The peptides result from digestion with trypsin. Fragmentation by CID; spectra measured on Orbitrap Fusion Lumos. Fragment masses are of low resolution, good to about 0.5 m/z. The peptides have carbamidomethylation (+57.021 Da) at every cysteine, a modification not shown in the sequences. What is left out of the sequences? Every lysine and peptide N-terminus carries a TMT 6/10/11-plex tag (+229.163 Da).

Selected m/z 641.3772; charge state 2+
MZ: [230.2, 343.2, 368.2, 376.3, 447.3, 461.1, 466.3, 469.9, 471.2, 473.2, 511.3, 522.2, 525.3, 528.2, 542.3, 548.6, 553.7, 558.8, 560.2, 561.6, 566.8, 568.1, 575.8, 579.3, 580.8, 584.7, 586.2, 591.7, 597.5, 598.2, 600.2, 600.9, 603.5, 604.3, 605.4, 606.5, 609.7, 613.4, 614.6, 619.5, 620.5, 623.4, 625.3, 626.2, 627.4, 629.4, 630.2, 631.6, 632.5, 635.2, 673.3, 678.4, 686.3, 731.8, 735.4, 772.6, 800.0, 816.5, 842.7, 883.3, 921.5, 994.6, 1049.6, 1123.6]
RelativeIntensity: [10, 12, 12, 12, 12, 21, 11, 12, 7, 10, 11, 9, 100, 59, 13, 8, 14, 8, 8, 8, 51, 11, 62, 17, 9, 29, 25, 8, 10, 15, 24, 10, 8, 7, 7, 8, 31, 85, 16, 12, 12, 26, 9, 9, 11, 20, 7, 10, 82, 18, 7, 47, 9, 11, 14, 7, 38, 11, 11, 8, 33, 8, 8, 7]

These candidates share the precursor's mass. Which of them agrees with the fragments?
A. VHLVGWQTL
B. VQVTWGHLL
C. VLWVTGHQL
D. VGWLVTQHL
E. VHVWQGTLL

VHLVGWQTL (A). b and y ions matched in the spectrum: 12 for A, 2 for B, 1 for C, 2 for D and 4 for E.

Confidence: secure, 99%
Identified fragments:
mz,ion
816.5,y7
466.3,b2
579.3,b3
678.4,b4
735.4,b5
921.5,b6
1049.6,b7
525.3,b7^2+
575.8,b8^2+
586.2,y5-18
686.3,y6-17
632.5,p-18^2+